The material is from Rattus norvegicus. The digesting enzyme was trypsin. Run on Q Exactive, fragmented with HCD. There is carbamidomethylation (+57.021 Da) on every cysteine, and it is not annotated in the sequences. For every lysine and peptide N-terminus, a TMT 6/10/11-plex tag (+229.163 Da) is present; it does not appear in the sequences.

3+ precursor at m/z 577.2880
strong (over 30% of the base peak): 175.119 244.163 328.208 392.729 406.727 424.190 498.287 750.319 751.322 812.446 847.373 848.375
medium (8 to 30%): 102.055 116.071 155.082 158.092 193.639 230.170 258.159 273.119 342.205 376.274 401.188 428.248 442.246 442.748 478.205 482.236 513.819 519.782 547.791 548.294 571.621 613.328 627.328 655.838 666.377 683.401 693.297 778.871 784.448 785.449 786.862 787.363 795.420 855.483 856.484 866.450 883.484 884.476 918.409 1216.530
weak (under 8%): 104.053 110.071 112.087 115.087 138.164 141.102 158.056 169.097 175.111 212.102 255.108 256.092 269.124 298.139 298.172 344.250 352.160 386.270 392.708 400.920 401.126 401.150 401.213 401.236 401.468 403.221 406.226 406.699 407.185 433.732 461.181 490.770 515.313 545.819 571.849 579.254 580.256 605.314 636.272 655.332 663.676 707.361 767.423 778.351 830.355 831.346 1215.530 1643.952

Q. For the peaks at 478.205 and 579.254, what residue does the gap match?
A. The distance between the peaks is 101.049, which fits the residue mass of threonine (T), 101.048.

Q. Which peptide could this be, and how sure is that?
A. REPAEAPGGGTGMDR
Confidence: very strong

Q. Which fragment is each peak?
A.
* 102.055 = immonium E
* 104.053 = immonium M
* 112.087 = immonium R-NH3
* 141.102 = PA-CO internal
* 155.082 = PG internal
* 158.092 = y1-NH3
* 169.097 = PA internal
* 175.119 = y1
* 193.639 = b1++
* 212.102 = PGG internal
* 230.170 = cleaved tag
* 258.159 = b2++
* 269.124 = PGGG internal
* 273.119 = y2-NH3
* 298.139 = EPA internal
* 298.172 = b3-NH3++
* 342.205 = b4++
* 386.270 = b1
* 406.727 = b5++
* 424.190 = y9++
* 433.732 = b6-NH3++
* 442.246 = b6++
* 461.181 = y4-NH3
* 478.205 = y4
* 490.770 = b7++
* 498.287 = b2-NH3
* 515.313 = b2
* 547.791 = b9++
* 548.294 = b9++ iso1
* 579.254 = y5
* 636.272 = y6
* 655.332 = b12++
* 666.377 = b4-NH3
* 683.401 = b4
* 693.297 = y7
* 750.319 = y8
* 784.448 = a5
* 795.420 = b5-NH3
* 812.446 = b5
* 830.355 = y9-NH3
* 847.373 = y9
* 855.483 = a6
* 856.484 = a6 iso1
* 866.450 = b6-NH3
* 883.484 = b6
* 918.409 = y10
* 1215.530 = y13

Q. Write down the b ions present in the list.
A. b1, b2, b4, b5, b6, b7, b9 and b12.

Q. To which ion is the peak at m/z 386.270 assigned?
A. m/z 386.270 is assigned as b1, that is, the first residue (R), charge 1+.

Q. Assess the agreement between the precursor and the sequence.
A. Theory gives m/z 577.2878; the error is then +0.3 ppm.

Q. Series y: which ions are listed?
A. y1, y4, y5, y6, y7, y8, y9, y10 and y13.